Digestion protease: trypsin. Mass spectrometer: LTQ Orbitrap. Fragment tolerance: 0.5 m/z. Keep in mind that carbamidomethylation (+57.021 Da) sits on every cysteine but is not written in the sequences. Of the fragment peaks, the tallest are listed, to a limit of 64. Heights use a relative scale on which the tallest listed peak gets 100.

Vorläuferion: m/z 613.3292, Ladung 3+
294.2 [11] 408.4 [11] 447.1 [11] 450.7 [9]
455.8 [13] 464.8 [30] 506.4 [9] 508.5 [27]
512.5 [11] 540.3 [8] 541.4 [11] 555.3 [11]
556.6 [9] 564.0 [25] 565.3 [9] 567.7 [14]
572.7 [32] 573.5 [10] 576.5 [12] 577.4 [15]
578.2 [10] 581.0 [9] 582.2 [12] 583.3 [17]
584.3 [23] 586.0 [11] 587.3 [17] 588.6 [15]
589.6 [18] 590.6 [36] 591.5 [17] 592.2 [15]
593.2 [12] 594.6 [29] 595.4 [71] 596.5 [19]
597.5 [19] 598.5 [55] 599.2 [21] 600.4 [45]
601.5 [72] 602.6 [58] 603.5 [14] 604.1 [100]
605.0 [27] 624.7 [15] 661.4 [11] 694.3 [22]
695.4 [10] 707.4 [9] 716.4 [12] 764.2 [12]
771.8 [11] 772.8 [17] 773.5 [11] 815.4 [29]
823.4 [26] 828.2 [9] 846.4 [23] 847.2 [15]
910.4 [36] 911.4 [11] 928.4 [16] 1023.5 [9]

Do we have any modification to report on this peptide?
No reportable modification.

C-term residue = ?
Lysine (K)

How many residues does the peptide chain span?
Residues: 16.

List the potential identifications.
1) KSNPYPQISESSLLFK, 0.99

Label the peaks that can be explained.
294.2 (y2); 408.4 (b7 2+); 455.8 (y8 2+ or b8-H2O 2+); 464.8 (b8 2+); 508.5 (b9 2+); 512.5 (y9 2+); 572.7 (b10 2+); 576.5 (y10 2+); 694.3 (y6); 695.4 (y6 isotope); 716.4 (b13 2+); 772.8 (b14 2+); 815.4 (b7); 823.4 (y7); 846.4 (b15 2+ or y15-H2O 2+); 910.4 (y8); 911.4 (y8 isotope); 928.4 (b8); 1023.5 (y9)